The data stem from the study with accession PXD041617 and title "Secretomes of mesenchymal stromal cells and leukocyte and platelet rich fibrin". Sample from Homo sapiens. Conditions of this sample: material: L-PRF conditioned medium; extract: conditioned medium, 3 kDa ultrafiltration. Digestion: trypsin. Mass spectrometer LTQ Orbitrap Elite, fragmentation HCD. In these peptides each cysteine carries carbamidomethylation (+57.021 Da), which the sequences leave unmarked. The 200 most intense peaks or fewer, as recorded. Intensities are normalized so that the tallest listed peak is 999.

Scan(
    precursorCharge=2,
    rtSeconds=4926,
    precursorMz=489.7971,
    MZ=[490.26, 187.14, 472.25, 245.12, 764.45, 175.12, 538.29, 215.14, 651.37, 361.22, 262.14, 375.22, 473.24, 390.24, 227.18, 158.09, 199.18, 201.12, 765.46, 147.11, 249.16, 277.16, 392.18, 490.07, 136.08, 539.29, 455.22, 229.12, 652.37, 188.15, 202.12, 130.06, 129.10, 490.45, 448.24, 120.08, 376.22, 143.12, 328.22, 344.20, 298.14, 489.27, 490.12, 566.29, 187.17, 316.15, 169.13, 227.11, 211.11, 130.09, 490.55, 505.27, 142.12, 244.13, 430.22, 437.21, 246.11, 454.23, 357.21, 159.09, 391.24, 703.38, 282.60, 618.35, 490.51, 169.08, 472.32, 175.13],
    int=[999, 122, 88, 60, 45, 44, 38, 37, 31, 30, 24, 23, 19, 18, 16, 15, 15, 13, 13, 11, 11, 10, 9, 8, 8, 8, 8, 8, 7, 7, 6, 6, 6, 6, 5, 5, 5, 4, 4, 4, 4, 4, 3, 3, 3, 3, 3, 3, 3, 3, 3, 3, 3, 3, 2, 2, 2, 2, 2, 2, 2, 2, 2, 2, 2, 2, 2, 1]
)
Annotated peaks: 129.10: y1-H2O; 130.09: y1-NH3; 136.08: Imm-Y; 147.11: y1; 187.14: a2; 188.15: a2 iso1; 199.18: LI-CO internal; 201.12: LD-CO internal; 215.14: b2; 227.18: LI internal; 229.12: LD internal; 244.13: y2-H2O; 249.16: IY-CO internal; 262.14: y2; 277.16: IY internal; 328.22: b3; 357.21: y3-H2O; 375.22: y3; 376.22: y3 iso1; 390.24: IIY internal; 391.24: IIY internal iso1; 392.18: YLD internal; 538.29: y4; 539.29: y4 iso1; 651.37: y5; 652.37: y5 iso1; 764.45: y6; 765.46: y6 iso1
ID: TLIIYLDK, very high, 99%
Chemical formula: C47H79N9O13 | Error: -0.1 ppm | Explained intensity: 27% | Cleavages seen: 6 of 7 | Neutral mass: 977.580 Da | Peptide ends: one end was not made by the enzyme | Residues the ladder does not order: T1-L2